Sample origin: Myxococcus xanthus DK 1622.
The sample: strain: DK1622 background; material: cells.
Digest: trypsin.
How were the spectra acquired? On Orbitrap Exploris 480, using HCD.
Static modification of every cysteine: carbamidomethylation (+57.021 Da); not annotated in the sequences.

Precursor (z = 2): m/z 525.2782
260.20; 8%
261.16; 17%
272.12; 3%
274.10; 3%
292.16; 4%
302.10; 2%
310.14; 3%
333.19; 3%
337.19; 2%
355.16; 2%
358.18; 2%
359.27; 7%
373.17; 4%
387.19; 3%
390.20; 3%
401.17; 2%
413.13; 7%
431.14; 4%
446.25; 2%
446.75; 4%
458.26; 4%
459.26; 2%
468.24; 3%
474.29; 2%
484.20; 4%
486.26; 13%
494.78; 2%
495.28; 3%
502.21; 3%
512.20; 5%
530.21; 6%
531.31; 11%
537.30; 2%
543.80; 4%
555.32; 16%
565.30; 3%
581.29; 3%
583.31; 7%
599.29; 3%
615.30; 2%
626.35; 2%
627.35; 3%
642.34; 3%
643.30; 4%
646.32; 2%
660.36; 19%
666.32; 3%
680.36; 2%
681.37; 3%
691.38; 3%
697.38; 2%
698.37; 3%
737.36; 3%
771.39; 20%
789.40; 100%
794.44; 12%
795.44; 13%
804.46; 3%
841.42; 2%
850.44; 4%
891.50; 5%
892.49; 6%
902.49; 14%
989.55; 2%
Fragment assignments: y2 +LK = 260.20, y3 +V = 359.27, y4 +D = 474.29, y5 +G = 531.31, y6 +E = 660.36, y7 +E = 789.40, y8 +I = 902.49, b2 +FI = 261.16, b3 +E = 390.20, y6-H2O = 642.34, y7-H2O = 771.39, int. GDV = 272.12, int. EGD = 302.10, int. EGDV = 401.17, int. EEGD = 431.14
Top candidate: FIEEGDVLK (near certain)
Modified residues: none | Formula: C48H76N10O16 | Monoisotopic mass: 1048.5441 Da | Precursor mass error: -2.1 ppm | Bond coverage: 7 of 8 | Species: Myxococcus xanthus | Neutral mass: 1048.542 Da | Cleavage: one end was not made by the enzyme | Residues whose order the peaks leave open: L8-K9